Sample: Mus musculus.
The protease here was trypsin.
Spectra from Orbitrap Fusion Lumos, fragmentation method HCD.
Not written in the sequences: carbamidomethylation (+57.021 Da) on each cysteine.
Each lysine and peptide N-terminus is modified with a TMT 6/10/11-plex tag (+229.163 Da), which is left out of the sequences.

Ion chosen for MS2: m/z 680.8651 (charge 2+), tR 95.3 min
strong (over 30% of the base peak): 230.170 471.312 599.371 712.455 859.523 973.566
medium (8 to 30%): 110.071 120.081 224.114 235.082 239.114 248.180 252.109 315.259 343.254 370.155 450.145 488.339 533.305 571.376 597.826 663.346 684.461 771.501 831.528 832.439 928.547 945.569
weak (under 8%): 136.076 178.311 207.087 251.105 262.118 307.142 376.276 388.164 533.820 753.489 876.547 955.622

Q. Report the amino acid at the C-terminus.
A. Methionine, written M.

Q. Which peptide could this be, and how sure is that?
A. LQQLFNHTM [very high, 99%]

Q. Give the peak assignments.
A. 110.071 is H immonium, 120.081 is F immonium, 224.114 is internal NH-CO, 230.170 is whole tag, 239.114 is internal HT, 251.105 is y2, 252.109 is internal NH, 262.118 is internal FN, 315.259 is a1, 343.254 is b1, 370.155 is y3-H2O, 388.164 is y3, 471.312 is b2, 571.376 is a3, 597.826 is b8-NH3(2+), 599.371 is b3, 684.461 is a4, 712.455 is b4, 831.528 is a5, 859.523 is b5, 945.569 is a6, 973.566 is b6

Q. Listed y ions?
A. y2 and y3.

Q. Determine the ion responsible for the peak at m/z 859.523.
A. For m/z 859.523, the assignment is b5: the first 5 residues (LQQLF), charge 1+.

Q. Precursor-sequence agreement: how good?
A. The calculated m/z is 680.8659, so the error is -1.1 ppm.